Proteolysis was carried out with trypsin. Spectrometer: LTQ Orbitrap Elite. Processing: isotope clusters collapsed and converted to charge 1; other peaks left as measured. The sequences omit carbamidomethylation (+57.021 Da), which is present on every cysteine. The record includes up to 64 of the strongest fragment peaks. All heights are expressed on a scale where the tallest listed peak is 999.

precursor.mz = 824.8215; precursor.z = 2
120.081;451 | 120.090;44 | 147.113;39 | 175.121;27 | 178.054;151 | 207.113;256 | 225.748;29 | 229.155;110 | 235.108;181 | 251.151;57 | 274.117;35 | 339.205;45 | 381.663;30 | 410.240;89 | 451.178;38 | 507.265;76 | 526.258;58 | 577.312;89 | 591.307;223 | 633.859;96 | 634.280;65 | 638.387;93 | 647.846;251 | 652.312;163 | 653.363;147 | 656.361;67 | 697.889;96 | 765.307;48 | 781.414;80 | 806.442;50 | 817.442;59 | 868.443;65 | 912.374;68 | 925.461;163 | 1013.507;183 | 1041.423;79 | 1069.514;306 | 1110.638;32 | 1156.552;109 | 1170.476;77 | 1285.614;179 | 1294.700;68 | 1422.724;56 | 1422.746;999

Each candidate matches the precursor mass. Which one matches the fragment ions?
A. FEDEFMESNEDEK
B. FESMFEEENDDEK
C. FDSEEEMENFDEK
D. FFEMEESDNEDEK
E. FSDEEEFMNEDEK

E
How many b and y ions match? 2 for A, 1 for B, 4 for C, 2 for D and 7 for E.

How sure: 99%
Annotation:
147.113 → y1
634.280 → y5
765.307 → y6
912.374 → y7
1041.423 → y8
1170.476 → y9
235.108 → b2
207.113 → a2
120.081 → imm(F)